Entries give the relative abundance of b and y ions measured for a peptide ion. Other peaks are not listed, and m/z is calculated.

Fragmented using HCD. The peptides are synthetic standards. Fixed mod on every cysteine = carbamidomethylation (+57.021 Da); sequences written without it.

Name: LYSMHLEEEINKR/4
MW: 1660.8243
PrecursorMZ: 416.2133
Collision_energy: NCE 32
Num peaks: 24
175.119 55 y1
209.132 6 y3^2
265.674 19 y4^2
277.155 6 b2
303.214 26 y2
330.195 7 y5^2
389.875 43 y9^3
394.717 7 y6^2
417.257 100 y3
433.556 12 y10^3
459.238 9 y7^2
462.566 22 y11^3
515.780 31 y8^2
516.921 7 y12^3
530.341 52 y4
584.309 96 y9^2
632.286 10 b5
649.830 18 y10^2
659.383 34 y5
693.346 43 y11^2
788.426 44 y6
917.469 65 y7
1030.553 52 y8
1167.612 4 y9

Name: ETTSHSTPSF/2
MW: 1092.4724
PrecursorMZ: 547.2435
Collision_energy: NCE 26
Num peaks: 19
166.086 74 y1
231.098 6 b2
253.118 17 y2
350.171 100 y3
372.662 1 b7^2
421.188 4 b8^2
432.198 1 y8^2
451.219 2 y4
464.704 9 b9^2
482.722 1 y9^2
556.236 5 b5
643.268 5 b6
675.310 2 y6
744.316 56 b7
762.342 4 y7
841.369 1 b8
863.389 16 y8
928.401 32 b9
964.437 2 y9

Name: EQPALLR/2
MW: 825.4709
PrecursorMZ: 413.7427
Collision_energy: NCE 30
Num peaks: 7
175.119 9 y1
258.108 7 b2
285.192 36 y5^2
288.203 8 y2
401.287 12 y3
472.324 13 y4
569.377 100 y5

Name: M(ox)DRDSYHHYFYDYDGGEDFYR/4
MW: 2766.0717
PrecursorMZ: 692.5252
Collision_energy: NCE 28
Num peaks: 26
175.119 12 y1
243.129 3 y3^2
338.182 15 y2
422.185 2 y7^2
456.852 2 b10^3
479.699 3 y8^2
485.251 26 y3
529.709 16 b8^2
534.198 2 b4
549.549 25 b12^3
600.278 59 y4
611.241 21 b9^2
642.246 10 b14^3
661.253 6 b15^3
684.775 30 b10^2
729.320 20 y5
766.307 11 b11^2
786.342 20 y6
823.820 100 b12^2
843.363 40 y7
905.352 10 b13^2
921.352 9 b7
958.390 21 y8
962.865 14 b14^2
991.376 6 b15^2
1019.887 7 b16^2